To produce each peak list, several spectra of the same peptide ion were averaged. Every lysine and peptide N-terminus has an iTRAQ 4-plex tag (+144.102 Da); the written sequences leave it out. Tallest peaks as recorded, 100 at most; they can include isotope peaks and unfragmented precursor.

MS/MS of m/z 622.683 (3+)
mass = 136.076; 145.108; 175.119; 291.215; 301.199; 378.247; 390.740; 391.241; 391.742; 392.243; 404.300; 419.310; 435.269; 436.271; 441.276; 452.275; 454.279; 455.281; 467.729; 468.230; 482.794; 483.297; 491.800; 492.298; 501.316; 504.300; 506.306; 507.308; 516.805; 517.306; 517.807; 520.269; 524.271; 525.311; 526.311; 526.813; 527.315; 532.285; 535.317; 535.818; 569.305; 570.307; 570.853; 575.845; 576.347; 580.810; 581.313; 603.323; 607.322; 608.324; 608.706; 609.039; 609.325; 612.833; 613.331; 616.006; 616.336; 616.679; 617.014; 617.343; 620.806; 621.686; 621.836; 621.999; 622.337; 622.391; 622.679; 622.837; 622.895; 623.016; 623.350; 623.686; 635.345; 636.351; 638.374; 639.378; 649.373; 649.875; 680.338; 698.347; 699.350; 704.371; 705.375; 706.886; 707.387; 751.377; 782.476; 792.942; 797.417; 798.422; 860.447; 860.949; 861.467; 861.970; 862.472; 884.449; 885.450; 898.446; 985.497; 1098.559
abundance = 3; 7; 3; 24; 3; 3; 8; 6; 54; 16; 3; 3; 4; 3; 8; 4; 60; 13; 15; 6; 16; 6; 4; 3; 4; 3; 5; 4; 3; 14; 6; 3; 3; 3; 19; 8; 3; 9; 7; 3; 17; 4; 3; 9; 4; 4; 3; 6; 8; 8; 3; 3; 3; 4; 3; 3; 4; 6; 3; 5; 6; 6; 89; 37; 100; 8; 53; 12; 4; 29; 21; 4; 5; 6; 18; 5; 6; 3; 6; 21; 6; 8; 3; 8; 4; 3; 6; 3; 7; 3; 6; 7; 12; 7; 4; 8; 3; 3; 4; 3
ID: HKLDVTSVEDYK (almost certain, 99%)
Modifications: only the fixed ones; Elemental formula: C75[13C]9H136N19[15N]3O25; Monoisotopic mass: 1865.0260 Da; Share of listed intensity explained: 49%; Residues the ladder does not order: K2-D4
Labelled peaks: y1 = 291.215 | y2 = 454.279 | y3 = 569.305 | y4 = 698.347 | y5 = 797.417 | y6 = 884.449 | y7 = 985.497 | y11++ = 792.942 | b4 = 782.476 | b4++ = 391.742 | b5++ = 441.276 | b6++ = 491.800 | b7++ = 535.317 | b9++ = 649.373 | b10++ = 706.886 | y2-H2O = 436.271 | y4-H2O = 680.338 | b6-H2O++ = 482.794 | b7-H2O++ = 526.311 | b8-H2O++ = 575.845 | precursor-H2O+++ = 616.679 | precursor+++ = 622.679 | KLD internal = 501.316 | imm. Y = 136.076 | tag ion = 145.108 | b4++ 13C = 392.243 | y2 13C = 455.281 | b6-H2O++ 13C = 483.297 | b6++ 13C = 492.298 | b7-H2O++ 13C = 526.813 | b7-H2O++ 13C2 = 527.315 | b7++ 13C = 535.818 | y3 13C = 570.307 | b8-H2O++ 13C = 576.347 | precursor-H2O+++ 13C = 617.014 | precursor-H2O+++ 13C2 = 617.343 | precursor+++ 13C = 623.016 | precursor+++ 13C2 = 623.350 | precursor+++ 13C3 = 623.686 | b9++ 13C = 649.875 | y4 13C = 699.350 | b10++ 13C = 707.387 | y5 13C = 798.422 | y6 13C = 885.450

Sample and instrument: Taxonomy: Plasmodium falciparum. Fragment ions were generated by HCD.